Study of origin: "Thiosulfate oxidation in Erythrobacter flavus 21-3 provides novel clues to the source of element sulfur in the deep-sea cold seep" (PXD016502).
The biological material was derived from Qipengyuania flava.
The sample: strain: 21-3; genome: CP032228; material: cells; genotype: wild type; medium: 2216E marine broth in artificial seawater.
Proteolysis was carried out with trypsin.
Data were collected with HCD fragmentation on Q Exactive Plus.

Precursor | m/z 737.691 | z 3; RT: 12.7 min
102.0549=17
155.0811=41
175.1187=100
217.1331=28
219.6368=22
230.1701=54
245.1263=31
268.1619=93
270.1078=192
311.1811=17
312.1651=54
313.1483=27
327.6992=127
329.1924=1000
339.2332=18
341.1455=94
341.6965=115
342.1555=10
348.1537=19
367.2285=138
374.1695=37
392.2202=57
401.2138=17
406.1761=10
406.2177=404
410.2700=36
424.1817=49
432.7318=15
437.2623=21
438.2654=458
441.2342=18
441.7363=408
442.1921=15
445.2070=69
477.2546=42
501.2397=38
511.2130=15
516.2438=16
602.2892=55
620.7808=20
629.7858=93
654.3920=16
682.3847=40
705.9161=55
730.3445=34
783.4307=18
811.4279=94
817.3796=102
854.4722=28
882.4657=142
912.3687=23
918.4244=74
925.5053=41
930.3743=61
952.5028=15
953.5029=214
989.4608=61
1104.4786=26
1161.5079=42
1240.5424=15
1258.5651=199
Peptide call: [+229.1629]-HAPFEAAPGDATSQTGDPGR [firm]
PTMs: a TMT 6/10/11-plex tag on the N-terminus
Molecular formula: C91[13C]4H144N27[15N]O33
Theoretical neutral mass: 2210.0555 Da
Cleavages seen: 16 of 19
Source protein: Multifunctional 2',3'-cyclic-nucleotide 2'-phosphodiesterase/5'-nucleotidase/3'-nucleotidase (D0Y83_01405, A0A5P6NA88)
Residues: 45-64
Species: Qipengyuania flava
Ion assignments:
* 102.0549 = Imm-E
* 155.0811 = internal-PG
* 175.1187 = y1
* 217.1331 = internal-PF-CO
* 219.6368 = b2++
* 230.1701 = whole tag
* 245.1263 = internal-PF
* 268.1619 = b3++
* 270.1078 = internal-PGD
* 311.1811 = y3-H2O
* 312.1651 = y3-NH3
* 329.1924 = y3
* 339.2332 = a1
* 341.1455 = internal-APGD
* 341.6965 = b4++
* 348.1537 = internal-FEA
* 367.2285 = b1
* 374.1695 = internal-PFE
* 406.2177 = b5++
* 410.2700 = a2
* 432.7318 = b6-H2O++
* 438.2654 = b2
* 441.7363 = b6++
* 442.1921 = internal-PGDAT
* 445.2070 = internal-APFE
* 477.2546 = b7++
* 501.2397 = y5
* 516.2438 = internal-PFEAA
* 602.2892 = y6
* 620.7808 = y13-H2O++
* 629.7858 = y13++
* 654.3920 = a4
* 682.3847 = b4
* 730.3445 = y7
* 783.4307 = a5
* 811.4279 = b5
* 817.3796 = y8
* 854.4722 = a6
* 882.4657 = b6
* 918.4244 = y9
* 925.5053 = a7
* 953.5029 = b7
* 989.4608 = y10
* 1161.5079 = y12
* 1240.5424 = y13-H2O
* 1258.5651 = y13